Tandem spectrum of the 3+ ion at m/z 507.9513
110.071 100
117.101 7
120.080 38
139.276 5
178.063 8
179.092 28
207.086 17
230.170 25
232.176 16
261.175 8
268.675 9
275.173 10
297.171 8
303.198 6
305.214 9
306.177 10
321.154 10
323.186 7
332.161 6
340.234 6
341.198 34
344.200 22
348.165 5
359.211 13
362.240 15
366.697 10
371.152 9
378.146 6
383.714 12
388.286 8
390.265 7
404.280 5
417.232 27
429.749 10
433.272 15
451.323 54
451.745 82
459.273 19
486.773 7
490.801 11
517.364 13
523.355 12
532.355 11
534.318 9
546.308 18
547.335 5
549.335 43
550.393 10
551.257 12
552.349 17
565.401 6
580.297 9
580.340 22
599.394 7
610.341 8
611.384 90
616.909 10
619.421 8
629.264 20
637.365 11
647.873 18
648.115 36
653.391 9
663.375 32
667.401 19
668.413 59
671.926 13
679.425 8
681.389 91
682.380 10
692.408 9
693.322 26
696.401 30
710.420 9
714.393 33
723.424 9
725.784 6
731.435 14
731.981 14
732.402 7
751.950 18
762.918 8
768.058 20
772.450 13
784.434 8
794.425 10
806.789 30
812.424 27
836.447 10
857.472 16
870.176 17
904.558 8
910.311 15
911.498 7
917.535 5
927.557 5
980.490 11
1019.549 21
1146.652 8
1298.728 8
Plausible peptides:
  (+304.21)-GAFTMVC(+57.02)K(+304.21), probability 99%
PTMs: a TMTpro tag on the N-terminus, carbamidomethylation on C7 and a TMTpro tag on K8; Calculated mass: 1520.8340 Da; Backbone bonds with an ion: 7 of 7; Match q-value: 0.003; Protein match: Aspartate aminotransferase, mitochondrial (GOT2, P00505); Position in protein: 289-296; Neutral mass: 1520.832 Da; Peptide ends: one end was not made by the enzyme; Order taken from the database: none
Annotation:
immonium F: 120.080
whole tag: 305.214
y2^2: 306.177
b1: 362.240
b2: 433.272
y1: 451.323
a3: 552.349
b3: 580.340
a4: 653.391
b4-H2O: 663.375
b4: 681.389
y3-H2O: 692.408
y3: 710.420
a5: 784.434
b5-H2O: 794.425
b5: 812.424
b6: 911.498

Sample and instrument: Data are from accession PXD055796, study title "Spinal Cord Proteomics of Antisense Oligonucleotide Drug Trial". Origin (species): Homo sapiens. The sample: run type: fraction series; material: spinal cord tissue; extract: high-pH reversed-phase peptide fraction; fraction: 25. Enzyme used for proteolysis: trypsin. Instrument used: Orbitrap Astral. Fragmentation used: HCD.